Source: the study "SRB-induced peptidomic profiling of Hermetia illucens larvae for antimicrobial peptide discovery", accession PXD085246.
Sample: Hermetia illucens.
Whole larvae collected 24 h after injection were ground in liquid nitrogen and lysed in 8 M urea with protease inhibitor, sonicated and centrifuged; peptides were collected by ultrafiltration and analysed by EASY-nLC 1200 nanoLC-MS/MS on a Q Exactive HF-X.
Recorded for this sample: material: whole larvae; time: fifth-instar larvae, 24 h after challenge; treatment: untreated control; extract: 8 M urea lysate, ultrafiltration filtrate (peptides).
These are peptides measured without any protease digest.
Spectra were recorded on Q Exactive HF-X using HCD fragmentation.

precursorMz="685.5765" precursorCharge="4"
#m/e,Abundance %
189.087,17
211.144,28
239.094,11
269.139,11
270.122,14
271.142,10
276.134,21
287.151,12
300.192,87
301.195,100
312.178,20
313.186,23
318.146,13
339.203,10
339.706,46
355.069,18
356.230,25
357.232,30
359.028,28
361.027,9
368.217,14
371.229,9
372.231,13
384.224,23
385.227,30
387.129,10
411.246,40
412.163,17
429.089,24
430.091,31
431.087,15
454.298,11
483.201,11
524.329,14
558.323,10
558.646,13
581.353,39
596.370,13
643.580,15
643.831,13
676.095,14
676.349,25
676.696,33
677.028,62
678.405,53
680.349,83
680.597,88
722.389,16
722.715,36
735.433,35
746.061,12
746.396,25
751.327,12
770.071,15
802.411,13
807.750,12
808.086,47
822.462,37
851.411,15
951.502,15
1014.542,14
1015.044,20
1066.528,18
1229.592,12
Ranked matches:
* STFQQM(ox)WISKQEYDESGPGIVHR (prob. 0.98)
Modifications: oxidation on M6 | Formula: C120H179N33O39S | Precursor mass error: +0.4 ppm | Neutral mass: 2738.277 Da | Order not shown by the fragments: S1-T2, F3-I8, S9-E12, H22-R23
Peak identities:
y2	312.178
y3	411.246
y4	524.329
y5	581.353
y6	678.405
y6²⁺	339.706
y7	735.433
y7²⁺	368.217
y8	822.462
y9	951.502
y10	1066.528
y11	1229.592
y15²⁺	851.411
b2	189.087
b3-H2O	318.146